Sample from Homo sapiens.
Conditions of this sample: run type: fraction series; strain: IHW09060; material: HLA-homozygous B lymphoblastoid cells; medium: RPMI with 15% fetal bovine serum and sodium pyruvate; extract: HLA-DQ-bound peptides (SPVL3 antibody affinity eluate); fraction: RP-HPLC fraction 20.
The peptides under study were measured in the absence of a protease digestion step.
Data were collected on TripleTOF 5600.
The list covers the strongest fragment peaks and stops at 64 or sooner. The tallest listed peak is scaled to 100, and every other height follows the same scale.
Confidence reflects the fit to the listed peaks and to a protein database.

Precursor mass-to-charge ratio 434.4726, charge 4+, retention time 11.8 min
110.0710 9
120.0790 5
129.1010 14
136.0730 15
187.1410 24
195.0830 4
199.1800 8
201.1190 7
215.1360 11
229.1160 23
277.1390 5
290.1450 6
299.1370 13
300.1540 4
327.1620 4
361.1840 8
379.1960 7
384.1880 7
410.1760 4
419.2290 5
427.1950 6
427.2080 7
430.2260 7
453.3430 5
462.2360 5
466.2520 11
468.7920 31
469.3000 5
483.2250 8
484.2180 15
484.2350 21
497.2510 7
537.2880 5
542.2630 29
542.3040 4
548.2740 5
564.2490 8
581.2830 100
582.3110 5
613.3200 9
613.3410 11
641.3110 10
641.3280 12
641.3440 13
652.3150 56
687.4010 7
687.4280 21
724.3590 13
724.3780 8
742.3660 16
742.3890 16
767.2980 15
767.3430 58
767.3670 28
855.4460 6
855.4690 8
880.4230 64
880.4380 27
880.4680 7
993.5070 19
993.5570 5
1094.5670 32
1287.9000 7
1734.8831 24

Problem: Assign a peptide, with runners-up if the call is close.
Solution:
1. SKYYVTIIDAPGHRD	high

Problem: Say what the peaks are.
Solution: imm H at 110.07, imm Y at 136.07, int(TI-CO) at 187.14, int(GH) at 195.08, int(VT) at 201.12, int(TI) at 215.14, int(ID) at 229.12, y2 at 290.15, int(IDA) at 300.15, b3-H2O at 361.18, b3 at 379.20, y7^2 at 384.19, y3-NH3 at 410.18, b7-H2O^2 at 419.23, y3 at 427.21, precursor-NH3^4 at 430.23, y4 at 484.22, y9^2 at 497.25, b4 at 542.26, b9^2 at 542.30, y5-NH3 at 564.25, y5 at 581.28, a5 at 613.34, b5 at 641.33, y6 at 652.32, b6-H2O at 724.36, b6 at 742.37, y7 at 767.34, b7 at 855.47, y8 at 880.42, y9 at 993.51, y10 at 1094.57, precursor at 1734.88

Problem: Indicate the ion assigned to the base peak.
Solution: m/z 581.2830 represents y5, namely the last 5 residues (PGHRD), charge 1+.

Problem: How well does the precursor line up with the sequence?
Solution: Against the calculated m/z of 434.4757, the error is -7.1 ppm.

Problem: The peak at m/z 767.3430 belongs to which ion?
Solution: m/z 767.3430 represents y7, namely the last 7 residues (DAPGHRD), charge 1+.

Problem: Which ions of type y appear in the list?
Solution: y2, y3, y4, y5, y6, y7, y8, y9 and y10.